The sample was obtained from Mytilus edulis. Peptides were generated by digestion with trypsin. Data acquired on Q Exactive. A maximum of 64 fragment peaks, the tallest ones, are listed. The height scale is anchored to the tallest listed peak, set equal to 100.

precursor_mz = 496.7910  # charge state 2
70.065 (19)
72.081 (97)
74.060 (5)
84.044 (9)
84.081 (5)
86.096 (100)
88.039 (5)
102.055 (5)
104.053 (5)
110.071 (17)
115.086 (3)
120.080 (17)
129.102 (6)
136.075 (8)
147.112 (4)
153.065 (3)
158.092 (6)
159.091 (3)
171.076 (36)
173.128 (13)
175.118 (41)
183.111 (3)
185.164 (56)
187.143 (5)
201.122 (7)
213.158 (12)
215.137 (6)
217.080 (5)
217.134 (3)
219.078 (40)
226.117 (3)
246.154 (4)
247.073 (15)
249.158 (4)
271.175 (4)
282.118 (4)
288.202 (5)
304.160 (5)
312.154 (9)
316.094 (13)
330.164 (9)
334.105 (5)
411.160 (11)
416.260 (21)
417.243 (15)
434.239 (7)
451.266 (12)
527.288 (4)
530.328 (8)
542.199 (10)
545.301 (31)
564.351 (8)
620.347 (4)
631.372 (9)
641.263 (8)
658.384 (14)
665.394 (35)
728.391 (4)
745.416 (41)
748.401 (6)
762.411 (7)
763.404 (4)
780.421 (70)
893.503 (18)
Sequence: VLDTLYLR
Match probability: 0.99
PTMs: none | Precursor mass error: -2.8 ppm | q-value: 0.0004 | Residues the ladder does not order: none
Ion assignments: {"imm. L/I": 86.096, "imm. V": 72.081, "y6": 780.421, "a2": 185.164, "y1": 175.118, "y5": 665.394, "y7": 893.503, "y3": 451.266, "b2": 213.158, "internal LDT-18": 312.154, "internal LDT": 330.164, "imm. Y": 136.075, "y4": 564.351, "y6-18": 762.411, "y3-17": 434.239, "y1-17": 158.092, "internal TL": 215.137, "internal TL-28": 187.143, "imm. D": 88.039, "imm. T": 74.060, "internal DT": 217.080, "y2": 288.202, "y2-17": 271.175}